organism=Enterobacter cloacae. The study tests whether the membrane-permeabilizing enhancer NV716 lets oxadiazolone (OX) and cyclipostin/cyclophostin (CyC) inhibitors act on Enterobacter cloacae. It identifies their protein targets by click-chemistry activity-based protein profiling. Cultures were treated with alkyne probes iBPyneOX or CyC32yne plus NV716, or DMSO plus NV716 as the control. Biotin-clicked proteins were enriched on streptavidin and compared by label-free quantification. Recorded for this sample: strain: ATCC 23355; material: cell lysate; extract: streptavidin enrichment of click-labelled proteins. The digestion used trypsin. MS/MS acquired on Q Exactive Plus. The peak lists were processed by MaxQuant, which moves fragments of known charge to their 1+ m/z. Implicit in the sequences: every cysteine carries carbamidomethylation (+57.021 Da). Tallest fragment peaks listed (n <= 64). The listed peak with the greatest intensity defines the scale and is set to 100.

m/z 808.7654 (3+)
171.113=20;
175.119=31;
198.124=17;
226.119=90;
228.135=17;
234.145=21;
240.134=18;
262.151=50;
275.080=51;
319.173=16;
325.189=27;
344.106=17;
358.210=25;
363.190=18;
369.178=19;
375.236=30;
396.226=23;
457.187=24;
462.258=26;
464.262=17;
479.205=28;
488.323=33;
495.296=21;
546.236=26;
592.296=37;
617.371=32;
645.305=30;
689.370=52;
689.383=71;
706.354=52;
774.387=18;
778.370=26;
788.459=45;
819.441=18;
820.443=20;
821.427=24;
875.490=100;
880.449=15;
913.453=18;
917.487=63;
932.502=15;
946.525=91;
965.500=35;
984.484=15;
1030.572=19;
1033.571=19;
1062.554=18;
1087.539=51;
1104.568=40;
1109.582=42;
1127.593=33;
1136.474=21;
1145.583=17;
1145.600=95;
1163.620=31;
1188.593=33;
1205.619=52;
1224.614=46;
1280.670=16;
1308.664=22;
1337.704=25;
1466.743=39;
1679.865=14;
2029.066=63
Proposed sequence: GLPQVAVGHVELDYASVNLVESK (almost certain, 99%)
Modifications: none
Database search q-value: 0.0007
Observed mass: 2423.274 Da
Peak annotations:
171.113=20 [b2];
175.119=31 [unassigned];
198.124=17 [unassigned];
226.119=90 [unassigned];
228.135=17 [int(AVG)];
234.145=21 [y2];
240.134=18 [unassigned];
262.151=50 [unassigned];
275.080=51 [unassigned];
319.173=16 [unassigned];
325.189=27 [int(PQV)];
344.106=17 [unassigned];
358.210=25 [unassigned];
363.190=18 [y3];
369.178=19 [unassigned];
375.236=30 [unassigned];
396.226=23 [b4];
457.187=24 [unassigned];
462.258=26 [y4];
464.262=17 [unassigned];
479.205=28 [unassigned];
488.323=33 [unassigned];
495.296=21 [b5];
546.236=26 [unassigned];
592.296=37 [unassigned];
617.371=32 [unassigned];
645.305=30 [unassigned];
689.370=52 [unassigned];
689.383=71 [y6];
706.354=52 [unassigned];
774.387=18 [unassigned];
778.370=26 [unassigned];
788.459=45 [y7];
819.441=18 [unassigned];
820.443=20 [unassigned];
821.427=24 [unassigned];
875.490=100 [y8];
880.449=15 [y16++];
913.453=18 [unassigned];
917.487=63 [unassigned];
932.502=15 [unassigned];
946.525=91 [y9];
965.500=35 [y18++];
984.484=15 [unassigned];
1030.572=19 [unassigned];
1033.571=19 [unassigned];
1062.554=18 [unassigned];
1087.539=51 [unassigned];
1104.568=40 [unassigned];
1109.582=42 [y10];
1127.593=33 [y21++];
1136.474=21 [unassigned];
1145.583=17 [unassigned];
1145.600=95 [unassigned];
1163.620=31 [unassigned];
1188.593=33 [unassigned];
1205.619=52 [unassigned];
1224.614=46 [y11];
1280.670=16 [unassigned];
1308.664=22 [unassigned];
1337.704=25 [y12];
1466.743=39 [y13];
1679.865=14 [unassigned];
2029.066=63 [y19]